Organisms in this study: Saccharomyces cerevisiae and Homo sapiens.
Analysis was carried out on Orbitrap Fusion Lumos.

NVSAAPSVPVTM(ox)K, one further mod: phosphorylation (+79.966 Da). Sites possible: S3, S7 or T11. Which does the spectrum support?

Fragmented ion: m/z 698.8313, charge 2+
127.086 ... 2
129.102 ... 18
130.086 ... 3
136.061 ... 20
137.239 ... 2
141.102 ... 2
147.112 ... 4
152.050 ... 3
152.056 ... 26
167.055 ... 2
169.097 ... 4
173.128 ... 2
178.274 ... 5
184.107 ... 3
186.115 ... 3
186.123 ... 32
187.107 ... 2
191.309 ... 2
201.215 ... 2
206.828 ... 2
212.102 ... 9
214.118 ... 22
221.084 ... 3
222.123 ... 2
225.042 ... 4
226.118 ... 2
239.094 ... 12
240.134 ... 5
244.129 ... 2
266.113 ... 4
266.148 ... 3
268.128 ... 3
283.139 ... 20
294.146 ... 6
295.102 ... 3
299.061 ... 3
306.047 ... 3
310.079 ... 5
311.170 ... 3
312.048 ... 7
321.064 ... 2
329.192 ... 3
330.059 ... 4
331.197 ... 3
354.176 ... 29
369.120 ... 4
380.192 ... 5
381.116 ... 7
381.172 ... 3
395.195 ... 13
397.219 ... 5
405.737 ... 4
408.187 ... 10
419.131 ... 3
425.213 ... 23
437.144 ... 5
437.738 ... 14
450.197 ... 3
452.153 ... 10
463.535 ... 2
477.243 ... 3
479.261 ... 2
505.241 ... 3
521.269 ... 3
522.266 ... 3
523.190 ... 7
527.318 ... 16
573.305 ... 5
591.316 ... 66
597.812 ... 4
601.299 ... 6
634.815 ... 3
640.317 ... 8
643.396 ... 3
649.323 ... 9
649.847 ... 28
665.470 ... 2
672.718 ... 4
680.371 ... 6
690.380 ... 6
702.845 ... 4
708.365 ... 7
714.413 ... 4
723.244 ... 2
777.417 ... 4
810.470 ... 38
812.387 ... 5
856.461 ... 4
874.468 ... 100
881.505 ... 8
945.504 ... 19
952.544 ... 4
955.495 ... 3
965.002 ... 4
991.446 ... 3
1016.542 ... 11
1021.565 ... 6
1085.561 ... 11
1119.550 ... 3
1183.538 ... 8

A modification at S3 accounts for y8++ at 437.738, y8 at 874.468 and y9 at 945.504, whereas one at S7 does not. Checked against y5 at 591.316, y8 at 874.468 and y9 at 945.504: S3 fits, no fit for T11. Modification site S3, peptide NVS(ph)AAPSVPVTM(ox)K.

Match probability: 0.99
Explained peaks: 129.102: y1-H2O, 130.086: y1-NH3, 141.102: int(AP-CO), 147.112: y1, 169.097: int(AP), 186.123: a2, 187.107: int(SV), 214.118: b2, 240.134: int(AAP), 283.139: b3-H3PO4, 294.146: y2, 310.079: int(S(ph)AA), 331.197: y3-CH4SO, 354.176: b4-H3PO4, 381.116: b3, 395.195: y3, 405.737: y8-CH4SO++, 425.213: b5-H3PO4, 437.738: y8++, 452.153: b4, 522.266: b6-H3PO4, 523.190: b5, 527.318: y5-CH4SO, 573.305: y5-H2O, 591.316: y5, 649.847: p-H3PO4++, 690.380: y6, 708.365: b8-H3PO4, 777.417: y7, 810.470: y8-CH4SO, 856.461: y8-H2O, 874.468: y8, 881.505: y9-CH4SO, 945.504: y9, 952.544: y10-CH4SO, 1016.542: y10, 1085.561: y11-H3PO4, 1119.550: y11-CH4SO, 1183.538: y11